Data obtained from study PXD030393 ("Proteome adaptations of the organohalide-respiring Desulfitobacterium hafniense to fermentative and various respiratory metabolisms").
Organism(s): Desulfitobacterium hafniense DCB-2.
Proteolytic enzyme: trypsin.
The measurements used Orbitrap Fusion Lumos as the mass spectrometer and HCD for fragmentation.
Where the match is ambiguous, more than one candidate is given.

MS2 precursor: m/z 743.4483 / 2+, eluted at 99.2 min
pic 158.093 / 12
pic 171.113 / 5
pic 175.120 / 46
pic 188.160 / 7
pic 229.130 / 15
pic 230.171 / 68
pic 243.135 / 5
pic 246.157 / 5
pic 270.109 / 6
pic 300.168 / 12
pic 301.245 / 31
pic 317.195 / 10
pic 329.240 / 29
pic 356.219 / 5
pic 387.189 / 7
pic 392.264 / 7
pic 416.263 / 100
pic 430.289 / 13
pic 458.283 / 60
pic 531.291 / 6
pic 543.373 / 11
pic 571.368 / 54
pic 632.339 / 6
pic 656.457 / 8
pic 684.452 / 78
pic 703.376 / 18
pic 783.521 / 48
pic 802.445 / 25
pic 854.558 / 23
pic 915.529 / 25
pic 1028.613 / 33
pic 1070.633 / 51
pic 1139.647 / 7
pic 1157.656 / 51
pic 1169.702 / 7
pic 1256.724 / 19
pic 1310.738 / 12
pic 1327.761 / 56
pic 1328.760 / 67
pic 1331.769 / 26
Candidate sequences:
#1 [+229.1629]-VELLVATDVAAR (high)
Mods: a TMT 6/10/11-plex tag on the N-terminus
Molecular formula: C63[13C]4H117N16[15N]O20
Monoisotopic mass: 1484.8765 Da
Error: +3.7 ppm
Matched intensity: 81%
From protein: ATP-dependent RNA helicase CshA (Dhaf_3118, B8G080)
Position in protein: 297-308
Protein's organism: Desulfitobacterium hafniense
Stretches of unproven order: none
Fragment ions:
| m/z | ion |
|---|---|
| 175.120 | y1 |
| 246.157 | y2 |
| 317.195 | y3 |
| 416.263 | y4 |
| 531.291 | y5 |
| 632.339 | y6 |
| 703.376 | y7 |
| 802.445 | y8 |
| 915.529 | y9 |
| 1028.613 | y10 |
| 1157.656 | y11 |
| 329.240 | b1 |
| 458.283 | b2 |
| 571.368 | b3 |
| 684.452 | b4 |
| 783.521 | b5 |
| 854.558 | b6 |
| 1070.633 | b8 |
| 1169.702 | b9 |
| 158.093 | y1-NH3 |
| 229.130 | y2-NH3 |
| 300.168 | y3-NH3 |
| 1139.647 | y11-H2O |
| 301.245 | a1 |
| 430.289 | a2 |
| 543.373 | a3 |
| 656.457 | a4 |
| 171.113 | int(VA) |
| 243.135 | int(EL) |
| 356.219 | int(ELL) |
| 387.189 | int(VATD) |
| 230.171 | cleaved tag |